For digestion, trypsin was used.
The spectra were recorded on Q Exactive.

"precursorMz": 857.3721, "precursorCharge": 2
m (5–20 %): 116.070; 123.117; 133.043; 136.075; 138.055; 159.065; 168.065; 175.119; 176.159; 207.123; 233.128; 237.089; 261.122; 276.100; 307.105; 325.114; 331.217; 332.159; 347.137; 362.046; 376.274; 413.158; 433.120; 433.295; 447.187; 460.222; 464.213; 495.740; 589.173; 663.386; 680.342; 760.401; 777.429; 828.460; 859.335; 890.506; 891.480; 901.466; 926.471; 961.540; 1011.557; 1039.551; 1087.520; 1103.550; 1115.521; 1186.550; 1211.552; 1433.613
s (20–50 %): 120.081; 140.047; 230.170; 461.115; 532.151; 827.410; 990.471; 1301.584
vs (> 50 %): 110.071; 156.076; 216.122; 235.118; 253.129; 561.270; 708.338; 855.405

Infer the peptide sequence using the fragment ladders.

The neutral mass is 1712.730 Da for the 2+ precursor at m/z 857.3721.

Stepping through the y ions from the C-terminus, beginning from water plus a proton (19.018):
y1 156.076: +137.058 = H
y2 253.129: +97.053 = P
y3 413.158: +160.029 = C(+57.02)
y? 859.335: +446.177 = a gap, left open
Beyond the last y ion, up to the whole peptide (MH+): 854.40 = a gap, left open

With a proton (1.007) as the starting point, the b ladder from the N-terminus reads:
b1 331.217: +330.210 = T with the terminal +229.16
b3 561.270: +230.053 = tentatively D + D
b4 708.338: +147.068 = F
b5 855.405: +147.067 = F
b7 1115.521: +260.116 = a gap (could be L/I + M(+15.99), or P + Y, in either order)
b8 1186.550: +71.029 = A
b9 1301.584: +115.034 = D
Gap between the last b ion and the whole peptide (MH+, less water): 394.14 = a gap, left open

Result: [+229.1629]-T{230.053}FF{260.116}ADC[+57.0215]PH, incomplete where a mass is shown.

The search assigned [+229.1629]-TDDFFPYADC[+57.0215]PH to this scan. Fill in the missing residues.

230.053 = DD (calculated 230.054)
260.116 = PY (calculated 260.116)
Its calculated mass is 1712.734 Da, and the precursor gives 1712.730.

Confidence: 99%
Peak annotations:
* 156.076 = y1
* 253.129 = y2
* 413.158 = y3
* 859.335 = y7
* 331.217 = b1
* 561.270 = b3
* 708.338 = b4
* 855.405 = b5
* 1115.521 = b7
* 1186.550 = b8
* 1301.584 = b9
* 235.118 = y2-H2O
* 680.342 = a4
* 827.410 = a5
* 1087.520 = a7
* 233.128 = internal PY-CO
* 261.122 = internal PY
* 332.159 = internal PYA
* 447.187 = internal PYAD
* 110.071 = immonium H
* 120.081 = immonium F
* 133.043 = immonium C(cam)
* 136.075 = immonium Y
* 230.170 = whole tag